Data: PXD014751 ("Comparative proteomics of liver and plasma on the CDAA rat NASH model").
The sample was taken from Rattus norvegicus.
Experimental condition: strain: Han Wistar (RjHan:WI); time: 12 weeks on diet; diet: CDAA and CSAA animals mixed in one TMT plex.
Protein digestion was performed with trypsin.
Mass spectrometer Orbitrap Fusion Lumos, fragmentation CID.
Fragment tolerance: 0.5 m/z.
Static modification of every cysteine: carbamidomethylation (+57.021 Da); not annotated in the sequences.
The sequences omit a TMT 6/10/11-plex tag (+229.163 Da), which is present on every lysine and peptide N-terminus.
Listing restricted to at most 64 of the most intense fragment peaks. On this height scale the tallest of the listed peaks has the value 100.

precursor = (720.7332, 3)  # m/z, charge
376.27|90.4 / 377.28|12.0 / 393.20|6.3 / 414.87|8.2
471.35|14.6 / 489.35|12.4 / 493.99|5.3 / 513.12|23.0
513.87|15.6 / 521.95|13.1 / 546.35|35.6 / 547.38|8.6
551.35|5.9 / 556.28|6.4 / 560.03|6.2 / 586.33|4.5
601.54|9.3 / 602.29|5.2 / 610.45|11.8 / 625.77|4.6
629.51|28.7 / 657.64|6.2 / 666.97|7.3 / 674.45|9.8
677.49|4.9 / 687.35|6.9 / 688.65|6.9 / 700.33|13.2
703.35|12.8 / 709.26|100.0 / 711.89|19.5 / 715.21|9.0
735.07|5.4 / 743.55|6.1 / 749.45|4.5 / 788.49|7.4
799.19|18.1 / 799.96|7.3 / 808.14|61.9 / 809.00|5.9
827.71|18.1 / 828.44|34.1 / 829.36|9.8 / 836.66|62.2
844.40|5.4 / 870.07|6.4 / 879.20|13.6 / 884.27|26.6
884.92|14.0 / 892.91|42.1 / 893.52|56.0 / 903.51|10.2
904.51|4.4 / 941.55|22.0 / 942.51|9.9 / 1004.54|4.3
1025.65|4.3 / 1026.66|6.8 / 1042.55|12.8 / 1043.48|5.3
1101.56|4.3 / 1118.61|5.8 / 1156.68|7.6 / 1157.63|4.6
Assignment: GGEIEILTNTDNQGIK, probability 99%
Modified residues: only the fixed ones | Formula: C87[13C]8H160N22[15N]2O32 | Calculated monoisotopic mass: 2159.1840 Da | Mass error: -2.9 ppm | Share of listed intensity explained: 57% | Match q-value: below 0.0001 | From protein: IQ motif containing GTPase activating protein 2 (Iqgap2, A0A8I6AM38) | Taxon: Rattus norvegicus | Precursor neutral mass: 2159.178 Da | Order not shown by the fragments: G1-E3, E5-I6
Peak identities: 376.27 = y1 | 377.28 = y1 isotope | 414.87 = b6²⁺ | 471.35 = y2-H2O or b7²⁺ | 489.35 = y2 | 521.95 = b8²⁺ | 546.35 = y3 | 547.38 = y3 isotope | 560.03 = y8²⁺ | 586.33 = b4 | 601.54 = y9-H2O²⁺ | 610.45 = y9²⁺ | 629.51 = b10²⁺ | 666.97 = y10²⁺ | 674.45 = y4 | 788.49 = y5 | 808.14 = b13²⁺ | 828.44 = b6 | 829.36 = b6 isotope | 836.66 = b14²⁺ | 844.40 = y13²⁺ | 892.91 = b15²⁺ | 903.51 = y6 | 904.51 = y6 isotope | 941.55 = b7 | 942.51 = b7 isotope | 1004.54 = y7 | 1042.55 = b8 | 1043.48 = b8 isotope | 1101.56 = y8-NH3 | 1118.61 = y8 | 1156.68 = b9 | 1157.63 = b9 isotope